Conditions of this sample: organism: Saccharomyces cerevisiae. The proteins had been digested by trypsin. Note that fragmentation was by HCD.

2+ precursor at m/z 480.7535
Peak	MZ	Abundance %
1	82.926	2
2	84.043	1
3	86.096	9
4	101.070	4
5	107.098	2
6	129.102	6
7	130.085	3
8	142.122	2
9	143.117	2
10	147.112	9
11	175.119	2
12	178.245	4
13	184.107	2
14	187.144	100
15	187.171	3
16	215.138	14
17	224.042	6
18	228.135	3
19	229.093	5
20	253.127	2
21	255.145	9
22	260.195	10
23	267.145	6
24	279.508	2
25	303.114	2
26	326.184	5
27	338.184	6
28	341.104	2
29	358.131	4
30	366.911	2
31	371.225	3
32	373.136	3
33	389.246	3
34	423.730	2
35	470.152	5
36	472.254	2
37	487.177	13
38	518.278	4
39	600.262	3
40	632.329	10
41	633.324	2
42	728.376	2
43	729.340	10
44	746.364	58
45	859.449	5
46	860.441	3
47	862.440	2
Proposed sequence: TLNNEEIK, probability 0.99
Modifications: none
Elemental formula: C40H69N11O16
Calculated monoisotopic mass: 959.4924 Da
Cleavages seen: 5 of 7
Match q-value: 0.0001
Stretches of unproven order: none
Fragment matches: 84.043 [immonium E-H2O], 86.096 [immonium L/I], 129.102 [y1-H2O], 130.085 [y1-NH3], 147.112 [y1], 187.144 [a2], 215.138 [b2], 228.135 [int(LN)], 229.093 [int(NN)], 260.195 [y2], 358.131 [int(NNE)], 371.225 [y3-H2O], 373.136 [int(NEE)], 487.177 [int(NNEE)], 518.278 [y4], 729.340 [y6-NH3], 746.364 [y6], 859.449 [y7]